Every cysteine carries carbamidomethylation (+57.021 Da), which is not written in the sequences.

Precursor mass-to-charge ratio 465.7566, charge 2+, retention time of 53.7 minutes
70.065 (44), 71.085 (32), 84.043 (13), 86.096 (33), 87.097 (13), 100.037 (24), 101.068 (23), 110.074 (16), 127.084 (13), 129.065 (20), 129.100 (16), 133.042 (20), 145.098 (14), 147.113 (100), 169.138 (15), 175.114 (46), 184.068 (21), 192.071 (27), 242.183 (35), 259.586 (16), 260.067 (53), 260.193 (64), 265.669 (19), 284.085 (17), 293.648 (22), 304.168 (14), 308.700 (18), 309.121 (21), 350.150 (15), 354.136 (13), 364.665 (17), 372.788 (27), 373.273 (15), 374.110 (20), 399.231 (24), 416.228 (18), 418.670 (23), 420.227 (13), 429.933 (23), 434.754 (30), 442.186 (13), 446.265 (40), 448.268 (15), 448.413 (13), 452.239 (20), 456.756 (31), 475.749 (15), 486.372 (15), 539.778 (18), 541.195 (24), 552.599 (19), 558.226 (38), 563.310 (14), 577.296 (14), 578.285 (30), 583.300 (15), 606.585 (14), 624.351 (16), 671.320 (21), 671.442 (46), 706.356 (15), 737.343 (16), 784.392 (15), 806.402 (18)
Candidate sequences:
1) [+27.9949]-ACNALLLK [highly likely, 90%]
Error: -1.9 ppm; Intensity explained: 38%; Observed mass: 929.499 Da; Order not shown by the fragments: none
Peak annotations:
70.065 44 ?
71.085 32 ?
84.043 13 ?
86.096 33 immonium L/I
87.097 13 ?
100.037 24 b1
101.068 23 ?
110.074 16 ?
127.084 13 ?
129.065 20 ?
129.100 16 y1-H2O
133.042 20 immonium C(cam)
145.098 14 ?
147.113 100 y1
169.138 15 ?
175.114 46 ?
184.068 21 ?
192.071 27 ?
242.183 35 y2-H2O
259.586 16 ?
260.067 53 b2
260.193 64 y2
265.669 19 ?
284.085 17 ?
293.648 22 ?
304.168 14 ?
308.700 18 ?
309.121 21 ?
350.150 15 ?
354.136 13 ?
364.665 17 ?
372.788 27 ?
373.273 15 y3
374.110 20 b3
399.231 24 ?
416.228 18 ?
418.670 23 ?
420.227 13 ?
429.933 23 ?
434.754 30 ?
442.186 13 ?
446.265 40 ?
448.268 15 ?
448.413 13 ?
452.239 20 ?
456.756 31 prec-H2O^2+
475.749 15 ?
486.372 15 y4
539.778 18 ?
541.195 24 b5-NH3
552.599 19 ?
558.226 38 b5
563.310 14 ?
577.296 14 ?
578.285 30 ?
583.300 15 ?
606.585 14 ?
624.351 16 ?
671.320 21 b6
671.442 46 y6
706.356 15 ?
737.343 16 ?
784.392 15 b7
806.402 18 ?

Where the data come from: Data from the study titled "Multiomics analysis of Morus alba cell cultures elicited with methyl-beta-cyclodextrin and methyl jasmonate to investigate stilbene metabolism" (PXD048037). Sample origin: Morus alba. Experimental condition: material: suspension culture cells; extract: total protein, phenol extraction, tryptic digest; time: 72 h. Proteolysis: trypsin. These are CID spectra acquired on 6550 iFunnel Q-TOF LC/MS.